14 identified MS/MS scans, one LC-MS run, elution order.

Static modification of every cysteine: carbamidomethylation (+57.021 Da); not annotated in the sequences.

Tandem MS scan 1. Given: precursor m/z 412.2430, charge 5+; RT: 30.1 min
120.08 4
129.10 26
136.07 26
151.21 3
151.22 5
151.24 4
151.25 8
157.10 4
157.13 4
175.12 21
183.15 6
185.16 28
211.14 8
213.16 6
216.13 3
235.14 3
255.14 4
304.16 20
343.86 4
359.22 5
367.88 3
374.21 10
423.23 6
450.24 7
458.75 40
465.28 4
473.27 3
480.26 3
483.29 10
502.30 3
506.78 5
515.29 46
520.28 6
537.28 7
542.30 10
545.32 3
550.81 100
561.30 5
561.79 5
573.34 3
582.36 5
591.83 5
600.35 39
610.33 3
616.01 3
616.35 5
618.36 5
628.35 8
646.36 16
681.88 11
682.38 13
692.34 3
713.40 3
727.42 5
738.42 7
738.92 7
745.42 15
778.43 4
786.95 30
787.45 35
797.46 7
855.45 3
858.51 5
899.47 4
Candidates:
1) IVGSKPLYVALAQRKEER (prob. 99%)
Identified fragments:
* 129.10 = internal VG-CO
* 136.07 = immonium Y
* 157.10 = internal VG
* 175.12 = y1+
* 183.15 = internal PL-CO
* 185.16 = a2+
* 211.14 = internal PL
* 213.16 = b2+
* 216.13 = internal SK
* 304.16 = y2+
* 343.86 = y8+++
* 374.21 = internal PLY
* 423.23 = y6++
* 450.24 = y7-NH3++
* 458.75 = y7++
* 502.30 = internal KPLY
* 506.78 = y8-NH3++
* 515.29 = y8++
* 542.30 = y9-NH3++
* 550.81 = y9++
* 561.30 = y4+
* 582.36 = b6+
* 591.83 = y10-NH3++
* 600.35 = y10++
* 681.88 = y11++
* 682.38 = y11++ M+1
* 738.42 = y12++
* 738.92 = y12++ M+1
* 778.43 = y13-NH3++
* 786.95 = y13++
* 787.45 = y13++ M+1
* 858.51 = b8+
* 899.47 = y7-NH3+

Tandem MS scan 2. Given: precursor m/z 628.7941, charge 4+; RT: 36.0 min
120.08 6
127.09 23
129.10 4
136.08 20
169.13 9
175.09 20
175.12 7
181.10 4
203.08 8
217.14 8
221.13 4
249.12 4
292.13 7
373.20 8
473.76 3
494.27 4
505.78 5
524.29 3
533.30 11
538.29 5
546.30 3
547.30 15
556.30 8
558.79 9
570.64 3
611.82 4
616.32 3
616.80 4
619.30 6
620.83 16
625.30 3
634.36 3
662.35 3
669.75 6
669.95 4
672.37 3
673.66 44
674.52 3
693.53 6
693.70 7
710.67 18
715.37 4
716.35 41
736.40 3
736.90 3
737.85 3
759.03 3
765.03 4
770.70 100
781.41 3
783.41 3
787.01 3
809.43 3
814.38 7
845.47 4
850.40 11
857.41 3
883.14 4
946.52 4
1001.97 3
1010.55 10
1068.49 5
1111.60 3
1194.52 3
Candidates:
1) AMYQYRPQNEDELELREGDR (prob. 99%)
Identified fragments:
* 136.08 = immonium Y
* 175.09 = a2+
* 175.12 = y1+
* 203.08 = b2+
* 292.13 = internal YQ
* 373.20 = y6++
* 494.27 = y8++
* 558.79 = y9++
* 619.30 = y15+++
* 673.66 = y16+++
* 716.35 = y17+++
* 737.85 = y12++
* 770.70 = y18+++
* 814.38 = y19+++
* 850.40 = y14++
* 857.41 = y7-NH3+

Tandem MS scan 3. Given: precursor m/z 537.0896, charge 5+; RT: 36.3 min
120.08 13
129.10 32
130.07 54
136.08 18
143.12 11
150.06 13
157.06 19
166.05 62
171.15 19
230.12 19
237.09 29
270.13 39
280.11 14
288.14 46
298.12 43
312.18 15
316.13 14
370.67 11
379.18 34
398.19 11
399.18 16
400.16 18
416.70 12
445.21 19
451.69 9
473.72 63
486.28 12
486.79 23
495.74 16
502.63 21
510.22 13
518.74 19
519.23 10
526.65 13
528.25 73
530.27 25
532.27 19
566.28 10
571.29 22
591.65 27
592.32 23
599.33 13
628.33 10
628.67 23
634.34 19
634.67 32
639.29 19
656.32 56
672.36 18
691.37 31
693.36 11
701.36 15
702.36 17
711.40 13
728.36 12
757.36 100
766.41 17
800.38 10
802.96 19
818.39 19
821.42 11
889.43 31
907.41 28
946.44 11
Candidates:
1) ESAPLKGKALGKEEIALGGGGFCVHR (prob. 90%)
Identified fragments:
* 120.08 = immonium F
* 312.18 = y2+
* 416.70 = y7++
* 445.21 = y8++
* 473.72 = y9++
* 530.27 = y10++
* 571.29 = y4+
* 711.40 = b14-NH3++
* 802.96 = b16-H2O++
* 889.43 = y8+
* 946.44 = y9+

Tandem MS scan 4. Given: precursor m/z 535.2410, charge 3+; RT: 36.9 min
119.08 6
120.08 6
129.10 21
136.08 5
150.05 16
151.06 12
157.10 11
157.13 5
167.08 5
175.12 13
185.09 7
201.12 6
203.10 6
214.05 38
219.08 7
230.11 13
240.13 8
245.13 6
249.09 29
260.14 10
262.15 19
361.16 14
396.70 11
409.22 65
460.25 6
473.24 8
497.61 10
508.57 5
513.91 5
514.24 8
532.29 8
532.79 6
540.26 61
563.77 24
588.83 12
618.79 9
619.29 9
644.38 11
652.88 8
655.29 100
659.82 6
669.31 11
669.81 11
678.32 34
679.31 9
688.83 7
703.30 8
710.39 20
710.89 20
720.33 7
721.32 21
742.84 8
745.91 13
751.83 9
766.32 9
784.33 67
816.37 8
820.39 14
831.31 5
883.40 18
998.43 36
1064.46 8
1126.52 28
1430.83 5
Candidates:
1) TM(ox)TQKDVEDMFSR (prob. 99%)
Identified fragments:
* 120.08 = immonium F
* 175.12 = y1+
* 185.09 = b2-CH4SO+
* 230.11 = internal TQ
* 245.13 = y2-NH3+
* 249.09 = b2+
* 262.15 = y2+
* 361.16 = b6++
* 409.22 = y3+
* 473.24 = internal TQKD
* 513.91 = precursor-CH4SO+++
* 514.24 = precursor-CH4SO+++ M+1
* 540.26 = y4+
* 563.77 = y9++
* 618.79 = y10-H2O++
* 619.29 = y10-NH3++
* 655.29 = y5+
* 669.31 = y11-H2O++
* 669.81 = y11-H2O++ M+1
* 678.32 = y11++
* 721.32 = b6+
* 742.84 = y12-H2O++
* 751.83 = y12++
* 766.32 = y6-H2O+
* 784.33 = y6+
* 820.39 = b7+
* 883.40 = y7+
* 998.43 = y8+
* 1064.46 = b9+
* 1126.52 = y9+

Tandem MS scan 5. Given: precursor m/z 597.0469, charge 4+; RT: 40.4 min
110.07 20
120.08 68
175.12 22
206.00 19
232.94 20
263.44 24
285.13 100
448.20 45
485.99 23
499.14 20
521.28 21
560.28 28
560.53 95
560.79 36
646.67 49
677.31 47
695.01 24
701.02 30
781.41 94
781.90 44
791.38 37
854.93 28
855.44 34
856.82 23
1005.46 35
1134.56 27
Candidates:
1) FHYGTAFGGSKVKDVCEDLVR (prob. 90%)
Identified fragments:
* 110.07 = immonium H
* 120.08 = immonium F
* 175.12 = y1+
* 285.13 = b2+
* 448.20 = b3+
* 521.28 = y14+++
* 560.28 = y20++++
* 646.67 = y18+++
* 677.31 = b6+
* 701.02 = y19+++
* 781.41 = y14++
* 791.38 = y6+
* 854.93 = y15++
* 855.44 = y15++ M+1
* 1005.46 = y8+

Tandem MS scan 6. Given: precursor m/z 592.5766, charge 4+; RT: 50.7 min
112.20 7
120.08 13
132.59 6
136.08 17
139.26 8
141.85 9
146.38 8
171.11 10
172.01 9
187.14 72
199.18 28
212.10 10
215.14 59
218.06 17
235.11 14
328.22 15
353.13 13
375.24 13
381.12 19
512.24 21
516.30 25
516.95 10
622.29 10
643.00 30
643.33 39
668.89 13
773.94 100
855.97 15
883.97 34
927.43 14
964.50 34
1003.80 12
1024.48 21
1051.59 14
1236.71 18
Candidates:
1) TLLLCGYPNVGKSSFINKVTR (prob. 90%)
Identified fragments:
* 120.08 = immonium F
* 136.08 = immonium Y
* 187.14 = a2+
* 212.10 = internal PN
* 215.14 = b2+
* 218.06 = internal CG
* 235.11 = internal SF
* 328.22 = b3+
* 375.24 = y3+
* 381.12 = internal CGY
* 516.30 = y14+++
* 643.00 = y17+++
* 643.33 = y17+++ M+1
* 773.94 = y14++
* 883.97 = y16++
* 1051.59 = y9+
* 1236.71 = y11+

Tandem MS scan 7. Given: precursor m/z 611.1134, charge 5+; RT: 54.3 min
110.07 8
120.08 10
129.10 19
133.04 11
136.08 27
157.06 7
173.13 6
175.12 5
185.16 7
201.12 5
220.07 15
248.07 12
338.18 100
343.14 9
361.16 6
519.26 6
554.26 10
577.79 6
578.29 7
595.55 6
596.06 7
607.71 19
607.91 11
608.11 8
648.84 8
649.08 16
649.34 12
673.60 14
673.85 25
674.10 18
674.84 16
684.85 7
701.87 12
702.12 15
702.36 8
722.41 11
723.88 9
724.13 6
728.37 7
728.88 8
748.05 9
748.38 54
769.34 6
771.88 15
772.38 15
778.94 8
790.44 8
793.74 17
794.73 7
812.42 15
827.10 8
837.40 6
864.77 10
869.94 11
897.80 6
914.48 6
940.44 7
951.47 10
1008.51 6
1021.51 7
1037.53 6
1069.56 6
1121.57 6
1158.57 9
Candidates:
1) CSLVNVHGAVLYDKFIRPEGEITDYR (prob. 99%)
Identified fragments:
* 110.07 = immonium H
* 120.08 = immonium F
* 133.04 = a1+
* 136.08 = immonium Y
* 173.13 = internal SL-CO
* 175.12 = y1+
* 201.12 = internal SL
* 220.07 = a2+
* 248.07 = b2+
* 338.18 = y2+
* 343.14 = b3-H2O+
* 361.16 = b3+
* 519.26 = b10++
* 554.26 = y4+
* 607.71 = precursor-NH3^5
* 607.91 = precursor-NH3^5 M+1
* 608.11 = precursor-NH3^5 M+2
* 674.84 = y11++
* 748.05 = y19+++
* 748.38 = y12++
* 793.74 = y20+++
* 812.42 = y13++
* 864.77 = y22+++
* 869.94 = y14++
* 897.80 = y23+++
* 951.47 = y15++
* 1121.57 = y19++

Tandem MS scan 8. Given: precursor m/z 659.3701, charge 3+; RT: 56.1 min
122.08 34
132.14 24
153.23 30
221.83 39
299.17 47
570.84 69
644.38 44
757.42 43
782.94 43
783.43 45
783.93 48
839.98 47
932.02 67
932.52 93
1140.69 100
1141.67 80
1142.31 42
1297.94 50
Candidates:
1) IGQLNYFPSKQDILLAR (prob. 90%)
Identified fragments:
* 299.17 = b3+
* 570.84 = y10++
* 644.38 = y11++
* 782.94 = y13++
* 932.02 = y16++
* 932.52 = y16++ M+1
* 1140.69 = y10+

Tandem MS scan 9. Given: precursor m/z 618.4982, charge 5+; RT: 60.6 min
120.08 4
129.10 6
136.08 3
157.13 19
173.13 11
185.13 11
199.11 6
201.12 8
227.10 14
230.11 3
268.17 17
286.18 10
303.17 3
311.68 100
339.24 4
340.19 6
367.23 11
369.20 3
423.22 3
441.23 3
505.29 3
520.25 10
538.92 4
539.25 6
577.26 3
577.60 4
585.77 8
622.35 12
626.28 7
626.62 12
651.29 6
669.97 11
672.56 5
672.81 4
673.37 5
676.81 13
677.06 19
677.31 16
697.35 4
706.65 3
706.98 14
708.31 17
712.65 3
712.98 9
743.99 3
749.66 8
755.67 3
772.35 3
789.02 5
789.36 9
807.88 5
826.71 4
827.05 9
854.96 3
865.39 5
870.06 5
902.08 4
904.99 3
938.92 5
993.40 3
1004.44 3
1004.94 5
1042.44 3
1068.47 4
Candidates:
1) ALTVPELTQQMFDAKNMMAACDPRHGR (prob. 99%)
Identified fragments:
* 120.08 = immonium F
* 157.13 = a2+
* 173.13 = internal TV-CO
* 185.13 = b2+
* 199.11 = internal PE-CO
* 201.12 = internal TV
* 227.10 = internal PE
* 230.11 = internal TQ
* 268.17 = b3-H2O+
* 286.18 = b3+
* 303.17 = y5-NH3++
* 311.68 = y5++
* 340.19 = internal PEL
* 367.23 = b4-H2O+
* 369.20 = y3+
* 441.23 = internal PELT
* 520.25 = y9++
* 538.92 = y14+++
* 539.25 = y14+++ M+1
* 577.26 = y15+++
* 577.60 = y15+++ M+1
* 585.77 = y10++
* 622.35 = y5+
* 626.28 = y16+++
* 626.62 = y16+++ M+1
* 651.29 = y11++
* 669.97 = y17+++
* 697.35 = internal PELTQQ
* 708.31 = y12++
* 712.65 = y18+++
* 772.35 = y13++
* 789.02 = y20+++
* 789.36 = y20+++ M+1
* 807.88 = y14++
* 826.71 = y21+++
* 827.05 = y21+++ M+1
* 865.39 = y15++
* 902.08 = y23+++
* 938.92 = y16++
* 1004.44 = y17++
* 1004.94 = y17++ M+1
* 1068.47 = y18++

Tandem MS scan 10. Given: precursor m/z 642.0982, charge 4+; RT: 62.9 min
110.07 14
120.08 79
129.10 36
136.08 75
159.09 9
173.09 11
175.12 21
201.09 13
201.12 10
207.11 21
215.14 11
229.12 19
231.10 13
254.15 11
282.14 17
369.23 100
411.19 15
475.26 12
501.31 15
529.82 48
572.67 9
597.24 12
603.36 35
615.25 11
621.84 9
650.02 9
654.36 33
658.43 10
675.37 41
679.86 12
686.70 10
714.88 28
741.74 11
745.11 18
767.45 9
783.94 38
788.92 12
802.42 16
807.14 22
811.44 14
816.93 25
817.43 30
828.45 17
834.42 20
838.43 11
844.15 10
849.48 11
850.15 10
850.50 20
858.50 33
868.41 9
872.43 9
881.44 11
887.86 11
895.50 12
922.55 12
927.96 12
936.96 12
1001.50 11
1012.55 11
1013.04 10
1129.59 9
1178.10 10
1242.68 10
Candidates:
1) EAVELPLTHFELYKQIGIDPPR (prob. 90%)
Identified fragments:
* 110.07 = immonium H
* 120.08 = immonium F
* 136.08 = immonium Y
* 173.09 = a2+
* 175.12 = y1+
* 201.09 = b2+
* 282.14 = b3-H2O+
* 369.23 = y3+
* 411.19 = b4-H2O+
* 654.36 = y6+
* 675.37 = y17+++
* 714.88 = y12++
* 767.45 = y7+
* 895.50 = y8+
* 1012.55 = y17++

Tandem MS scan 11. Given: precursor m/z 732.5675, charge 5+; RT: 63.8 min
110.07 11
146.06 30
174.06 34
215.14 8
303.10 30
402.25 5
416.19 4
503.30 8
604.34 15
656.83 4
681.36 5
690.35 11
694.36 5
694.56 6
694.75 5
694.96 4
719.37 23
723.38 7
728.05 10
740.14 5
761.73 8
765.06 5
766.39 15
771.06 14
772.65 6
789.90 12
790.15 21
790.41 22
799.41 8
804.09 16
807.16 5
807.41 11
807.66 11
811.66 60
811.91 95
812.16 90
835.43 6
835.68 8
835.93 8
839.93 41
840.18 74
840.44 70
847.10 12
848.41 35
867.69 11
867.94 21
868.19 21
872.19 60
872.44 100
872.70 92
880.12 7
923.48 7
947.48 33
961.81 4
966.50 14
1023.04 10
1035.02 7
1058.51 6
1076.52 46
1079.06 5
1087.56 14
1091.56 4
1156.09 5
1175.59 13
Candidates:
1) (ac)-MELSAEYLREKLQRDLEAEHVEVEDTTLNR (prob. 90%)
Identified fragments:
* 110.07 = immonium H
* 146.06 = a1+
* 174.06 = b1+
* 303.10 = b2+
* 402.25 = y3+
* 416.19 = b3+
* 503.30 = y4+
* 604.34 = y5+
* 656.83 = y11++
* 719.37 = y6+
* 848.41 = y7+
* 947.48 = y8+
* 1058.51 = y9-H2O+
* 1076.52 = y9+
* 1175.59 = y10+

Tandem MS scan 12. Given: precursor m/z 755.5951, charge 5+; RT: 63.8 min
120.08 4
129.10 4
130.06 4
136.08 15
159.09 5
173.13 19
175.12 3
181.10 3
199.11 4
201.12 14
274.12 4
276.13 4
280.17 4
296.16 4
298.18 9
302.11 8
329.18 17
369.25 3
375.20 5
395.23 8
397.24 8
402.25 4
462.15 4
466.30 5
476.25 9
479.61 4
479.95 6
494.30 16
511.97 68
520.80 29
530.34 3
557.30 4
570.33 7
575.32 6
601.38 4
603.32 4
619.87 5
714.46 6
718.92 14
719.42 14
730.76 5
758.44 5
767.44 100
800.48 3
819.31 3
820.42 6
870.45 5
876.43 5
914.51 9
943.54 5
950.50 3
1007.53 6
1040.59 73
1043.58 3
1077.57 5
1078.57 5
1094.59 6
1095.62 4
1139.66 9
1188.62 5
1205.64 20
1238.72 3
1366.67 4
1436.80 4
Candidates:
1) SIQFVDWCPTGFKVGINYQPPTVVPGGDLAKVQR (prob. 90%)
Identified fragments:
* 120.08 = immonium F
* 136.08 = immonium Y
* 159.09 = immonium W
* 173.13 = a2+
* 175.12 = y1+
* 181.10 = internal PT-H2O
* 199.11 = internal PT
* 201.12 = b2+
* 274.12 = internal DW-CO
* 276.13 = internal QF
* 280.17 = internal PTV-H2O
* 296.16 = internal PPT
* 298.18 = internal PTV
* 302.11 = internal DW
* 329.18 = b3+
* 375.20 = internal QFV
* 395.23 = internal PPTV
* 397.24 = internal PTVV
* 402.25 = y3+
* 476.25 = b4+
* 479.61 = y14+++
* 479.95 = y14+++ M+1
* 494.30 = internal PPTVV
* 511.97 = y15+++
* 520.80 = y10++
* 530.34 = y4+
* 557.30 = b5-H2O+
* 570.33 = y11++
* 575.32 = b5+
* 601.38 = y5+
* 619.87 = y12++
* 714.46 = y6+
* 718.92 = y14++
* 719.42 = y14++ M+1
* 758.44 = y15-H2O++
* 767.44 = y15++
* 876.43 = b7+
* 943.54 = y9+
* 1040.59 = y10+
* 1095.62 = y21-H2O++
* 1139.66 = y11+
* 1238.72 = y12+
* 1436.80 = y14+

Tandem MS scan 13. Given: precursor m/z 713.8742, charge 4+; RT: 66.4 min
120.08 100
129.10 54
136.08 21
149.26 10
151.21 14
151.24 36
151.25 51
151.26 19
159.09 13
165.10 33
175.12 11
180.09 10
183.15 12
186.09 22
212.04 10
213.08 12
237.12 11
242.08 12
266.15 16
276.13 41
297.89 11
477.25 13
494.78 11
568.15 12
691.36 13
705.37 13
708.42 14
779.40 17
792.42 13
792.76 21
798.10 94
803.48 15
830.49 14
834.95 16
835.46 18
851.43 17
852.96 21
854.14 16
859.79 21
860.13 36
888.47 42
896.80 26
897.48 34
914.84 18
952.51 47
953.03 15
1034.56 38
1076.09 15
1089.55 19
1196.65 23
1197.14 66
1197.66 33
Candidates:
1) FQGQPDIYKAFLEILHTYQKEQR (prob. 90%)
Identified fragments:
* 120.08 = immonium F
* 136.08 = immonium Y
* 175.12 = y1+
* 276.13 = b2+
* 798.10 = y19+++
* 851.43 = y6+
* 852.96 = y13++
* 859.79 = y21+++
* 860.13 = y21+++ M+1
* 888.47 = y14++
* 952.51 = y15++
* 1089.55 = y8+
* 1196.65 = y19++

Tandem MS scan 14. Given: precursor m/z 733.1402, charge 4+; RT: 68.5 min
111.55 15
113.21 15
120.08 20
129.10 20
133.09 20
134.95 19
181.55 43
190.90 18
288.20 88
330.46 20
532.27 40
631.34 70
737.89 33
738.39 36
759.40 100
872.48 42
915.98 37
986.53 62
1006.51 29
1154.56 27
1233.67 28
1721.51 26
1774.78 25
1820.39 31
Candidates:
1) IPGFKFDNSLINQIENLNIQVEDIR (prob. 90%)
Identified fragments:
* 120.08 = immonium F
* 288.20 = y2+
* 532.27 = y4+
* 631.34 = y5+
* 737.89 = b13++
* 738.39 = b13++ M+1
* 759.40 = y6+
* 872.48 = y7+
* 915.98 = b16++
* 986.53 = y8+

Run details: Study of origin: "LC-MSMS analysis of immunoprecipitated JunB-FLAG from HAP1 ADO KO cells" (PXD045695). In terms of species, the sample is from Homo sapiens. The study asks whether N-terminal cysteine proteins are acetylated by NatA or oxidised by the oxygen-sensing enzyme ADO. Here, FLAG-tagged JunB was immunoprecipitated from ADO knockout HAP1 cells treated with control siRNA or siRNA against NAA10 or NAA20, with two biological replicates each. The JunB N-terminal acetylation status was then determined by LC-MS/MS. Sample conditions: strain: HAP1; material: cells; genotype: ADO knockout, transfected with JUNB-FLAG plasmid; health: chronic myelogenous leukemia derived cell line; treatment: non-targeting control siRNA; dose: 25 nM siRNA; medium: IMDM; extract: JUNB-FLAG immunoprecipitation (Flag-Trap), Arg-C digest. Spectra were recorded on Orbitrap Eclipse using HCD fragmentation.